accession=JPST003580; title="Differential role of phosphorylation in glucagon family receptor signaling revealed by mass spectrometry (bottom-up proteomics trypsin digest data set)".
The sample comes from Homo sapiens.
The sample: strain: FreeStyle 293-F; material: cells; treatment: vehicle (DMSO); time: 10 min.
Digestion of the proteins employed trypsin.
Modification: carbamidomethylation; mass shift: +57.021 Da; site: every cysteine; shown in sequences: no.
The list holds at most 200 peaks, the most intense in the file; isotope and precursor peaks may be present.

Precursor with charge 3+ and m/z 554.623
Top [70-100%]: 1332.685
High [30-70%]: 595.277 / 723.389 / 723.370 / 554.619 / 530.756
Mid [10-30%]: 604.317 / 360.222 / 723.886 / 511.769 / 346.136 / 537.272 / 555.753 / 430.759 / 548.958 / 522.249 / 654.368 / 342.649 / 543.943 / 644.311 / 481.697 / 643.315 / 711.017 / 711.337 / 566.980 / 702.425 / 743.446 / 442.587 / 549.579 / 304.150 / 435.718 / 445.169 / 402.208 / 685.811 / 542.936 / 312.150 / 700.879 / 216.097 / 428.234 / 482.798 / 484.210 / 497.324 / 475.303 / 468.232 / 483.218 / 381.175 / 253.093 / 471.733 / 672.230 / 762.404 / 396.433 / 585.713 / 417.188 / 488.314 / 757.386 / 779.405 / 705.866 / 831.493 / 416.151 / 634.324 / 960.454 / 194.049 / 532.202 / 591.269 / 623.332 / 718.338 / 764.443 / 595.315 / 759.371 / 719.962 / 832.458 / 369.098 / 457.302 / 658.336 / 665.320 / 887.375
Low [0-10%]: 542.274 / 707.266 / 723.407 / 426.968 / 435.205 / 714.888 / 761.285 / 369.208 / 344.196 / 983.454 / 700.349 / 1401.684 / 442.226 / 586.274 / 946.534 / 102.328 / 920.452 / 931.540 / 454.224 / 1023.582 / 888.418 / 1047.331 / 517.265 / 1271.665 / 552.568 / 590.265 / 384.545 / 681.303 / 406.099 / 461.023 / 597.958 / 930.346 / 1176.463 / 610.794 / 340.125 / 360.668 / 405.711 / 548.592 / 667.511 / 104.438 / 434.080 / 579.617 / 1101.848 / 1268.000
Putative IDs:
1) DHSLHQIETQLVNK [0.55]
Observed mass: 1660.847 Da
Interpreted peaks:
253.093 b2
340.125 b3
360.222 y3
435.205 b4-H2O
471.733 b8-H2O++
522.249 b9-H2O++
548.958 prec-NH3+++
586.274 b10-H2O++
590.265 b5
595.277 b10++
643.315 b11-NH3++
702.425 y6
718.338 b6
960.454 b8
1401.684 b12